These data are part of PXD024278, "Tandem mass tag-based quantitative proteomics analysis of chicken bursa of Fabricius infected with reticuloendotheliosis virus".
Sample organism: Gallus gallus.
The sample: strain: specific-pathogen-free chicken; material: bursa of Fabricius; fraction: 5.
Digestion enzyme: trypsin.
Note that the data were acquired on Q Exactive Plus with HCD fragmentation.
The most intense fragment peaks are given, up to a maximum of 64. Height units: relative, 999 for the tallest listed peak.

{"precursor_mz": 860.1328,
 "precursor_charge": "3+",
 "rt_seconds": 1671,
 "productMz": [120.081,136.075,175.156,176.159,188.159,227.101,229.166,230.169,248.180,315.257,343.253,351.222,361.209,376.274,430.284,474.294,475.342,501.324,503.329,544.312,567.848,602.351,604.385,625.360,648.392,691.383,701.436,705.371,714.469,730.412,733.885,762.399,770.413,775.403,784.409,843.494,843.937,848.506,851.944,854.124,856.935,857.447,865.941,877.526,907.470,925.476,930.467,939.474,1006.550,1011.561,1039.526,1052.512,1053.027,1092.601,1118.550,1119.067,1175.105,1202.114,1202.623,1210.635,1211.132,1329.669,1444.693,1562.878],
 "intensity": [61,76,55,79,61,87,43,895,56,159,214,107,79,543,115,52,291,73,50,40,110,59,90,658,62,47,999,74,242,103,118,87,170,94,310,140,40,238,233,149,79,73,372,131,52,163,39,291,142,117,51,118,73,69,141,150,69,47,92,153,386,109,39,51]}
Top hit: (tmt)-ISAFK(tmt)EDC(cam)GTYFPEVK(tmt)
Confidence in the match: 99%
PTMs: a TMT 6/10/11-plex tag on the N-terminus, a TMT 6/10/11-plex tag on K5, carbamidomethylation on C8 and a TMT 6/10/11-plex tag on K16
Molecular formula: C110[13C]12H187N22[15N]3O33S
Theoretical neutral mass: 2577.3757 Da
Error: +0.3 ppm
Intensity explained: 67%
From protein: 5'-nucleotidase domain-containing protein 1 (NT5DC1, E1C3Z6)
Position in protein: 171-186
Precursor neutral mass: 2577.377 Da
Labelled peaks: {"immonium F": 120.081, "immonium Y": 136.075, "internal-PE": 227.101, "tag ion": 230.169, "a1": 315.257, "b1": 343.253, "y4^2": 351.222, "y1": 376.274, "b2": 430.284, "y2": 475.342, "b3": 501.324, "b5^2": 503.329, "b6^2": 567.848, "y3": 604.385, "b7^2": 625.360, "b4": 648.392, "y4": 701.436, "b8^2": 705.371, "b9^2": 733.885, "b10-H2O^2": 775.403, "b10^2": 784.409, "y5": 848.506, "p-H2O^3": 854.124, "b11-H2O^2": 856.935, "b11^2": 865.941, "b12-H2O^2": 930.467, "b12^2": 939.474, "y6": 1011.561, "y13^2": 1039.526, "b14^2": 1052.512, "y9": 1329.669, "y10": 1444.693}